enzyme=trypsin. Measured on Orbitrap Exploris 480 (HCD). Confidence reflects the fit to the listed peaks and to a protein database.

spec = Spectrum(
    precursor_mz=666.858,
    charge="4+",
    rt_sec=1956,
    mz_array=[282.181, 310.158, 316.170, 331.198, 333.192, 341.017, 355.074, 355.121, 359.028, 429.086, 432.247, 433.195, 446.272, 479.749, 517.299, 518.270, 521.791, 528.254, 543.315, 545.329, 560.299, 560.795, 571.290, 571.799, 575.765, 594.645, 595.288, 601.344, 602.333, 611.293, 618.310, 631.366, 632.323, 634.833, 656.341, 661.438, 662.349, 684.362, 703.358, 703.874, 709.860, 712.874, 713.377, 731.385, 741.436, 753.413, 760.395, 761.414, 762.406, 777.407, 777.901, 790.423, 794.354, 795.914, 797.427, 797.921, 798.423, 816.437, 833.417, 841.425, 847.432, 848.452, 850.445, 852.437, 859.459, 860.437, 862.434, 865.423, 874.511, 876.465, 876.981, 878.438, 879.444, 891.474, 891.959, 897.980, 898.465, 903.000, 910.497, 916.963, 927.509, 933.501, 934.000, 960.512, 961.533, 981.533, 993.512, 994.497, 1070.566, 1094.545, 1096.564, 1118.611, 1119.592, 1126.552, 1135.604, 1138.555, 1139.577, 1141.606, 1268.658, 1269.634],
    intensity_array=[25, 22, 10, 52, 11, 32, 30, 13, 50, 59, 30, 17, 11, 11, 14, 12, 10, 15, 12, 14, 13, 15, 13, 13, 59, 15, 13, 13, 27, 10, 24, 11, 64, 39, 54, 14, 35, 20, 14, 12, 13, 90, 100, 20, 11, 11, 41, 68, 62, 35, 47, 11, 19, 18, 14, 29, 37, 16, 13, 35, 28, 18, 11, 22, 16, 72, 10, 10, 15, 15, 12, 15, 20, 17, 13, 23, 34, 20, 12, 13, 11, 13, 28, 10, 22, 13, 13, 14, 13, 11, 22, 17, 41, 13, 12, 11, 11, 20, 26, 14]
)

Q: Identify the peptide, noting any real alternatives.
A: {"GFKPLGMEPIAVGVTADADHIITPSK": "confident"}

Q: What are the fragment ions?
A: 331.20 [y3], 432.25 [y4], 545.33 [y5], 910.50 [y8], 981.53 [y9], 1096.56 [y10], 1268.66 [y12], 634.83 [y12^2], 684.36 [y13^2], 712.87 [y14^2], 762.41 [y15^2], 797.92 [y16^2], 903.00 [y18^2], 602.33 [y18^3], 333.19 [b3], 731.39 [b7], 860.44 [b8], 1070.57 [b10], 1141.61 [b11], 703.87 [y14-H2O^2], 753.41 [y15-H2O^2], 316.17 [b3-NH3], 713.38 [b7-H2O], 662.35 [precursor-H2O^4], 282.18 [internal PIA], 798.42 [y16^2 M+1]

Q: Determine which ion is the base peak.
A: The ion b7-H2O accounts for m/z 713.377: the first 7 residues (GFKPLGM), charge 1+ after loss of water.

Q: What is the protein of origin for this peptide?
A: Beta-ketoacyl synthase (BHS09_29335, A0AAE6KUT0), residues 360 to 385 (other genes whose proteins hold it: 1).

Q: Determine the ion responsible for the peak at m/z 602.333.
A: Ion y18^3 is the peak at m/z 602.333: the last 18 residues (PIAVGVTADADHIITPSK), charge 3+.